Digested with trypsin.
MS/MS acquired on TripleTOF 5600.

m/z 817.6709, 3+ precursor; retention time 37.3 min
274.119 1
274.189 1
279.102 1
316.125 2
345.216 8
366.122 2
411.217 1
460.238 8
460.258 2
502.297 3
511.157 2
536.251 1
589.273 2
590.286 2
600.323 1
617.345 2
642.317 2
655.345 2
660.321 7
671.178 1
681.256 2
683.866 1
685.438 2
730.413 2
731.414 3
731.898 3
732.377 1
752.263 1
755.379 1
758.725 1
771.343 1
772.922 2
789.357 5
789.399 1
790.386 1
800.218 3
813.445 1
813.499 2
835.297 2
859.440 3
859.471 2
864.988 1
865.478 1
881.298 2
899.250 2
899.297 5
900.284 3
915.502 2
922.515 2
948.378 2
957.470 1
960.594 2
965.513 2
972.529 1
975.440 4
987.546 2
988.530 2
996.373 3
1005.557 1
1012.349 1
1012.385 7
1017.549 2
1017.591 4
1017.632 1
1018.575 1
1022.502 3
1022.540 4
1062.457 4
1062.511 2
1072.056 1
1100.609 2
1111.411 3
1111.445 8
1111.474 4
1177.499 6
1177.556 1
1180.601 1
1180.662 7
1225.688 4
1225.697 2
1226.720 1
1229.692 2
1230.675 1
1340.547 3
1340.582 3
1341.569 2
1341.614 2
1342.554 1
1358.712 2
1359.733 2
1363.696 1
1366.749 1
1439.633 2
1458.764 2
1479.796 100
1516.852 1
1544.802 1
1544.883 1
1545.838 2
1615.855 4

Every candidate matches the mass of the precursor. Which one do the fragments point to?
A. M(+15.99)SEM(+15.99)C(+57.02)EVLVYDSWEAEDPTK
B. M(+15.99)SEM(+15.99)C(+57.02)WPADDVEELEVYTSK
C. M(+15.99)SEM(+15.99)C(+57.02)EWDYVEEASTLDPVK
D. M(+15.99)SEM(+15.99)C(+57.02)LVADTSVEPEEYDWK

Best fit: A

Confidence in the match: 99%
Peak assignments:
* 345.216 = y3
* 460.238 = y4
* 589.273 = y5
* 660.321 = y6
* 789.357 = y7
* 975.440 = y8
* 1062.457 = y9
* 1177.499 = y10
* 1340.547 = y11
* 1439.633 = y12
* 511.157 = b4
* 671.178 = b5
* 800.218 = b6
* 899.297 = b7
* 1012.385 = b8
* 1111.445 = b9
* 642.317 = y6-H2O
* 771.343 = y7-H2O
* 835.297 = b7-CH4SO
* 881.298 = b7-H2O
* 948.378 = b8-CH4SO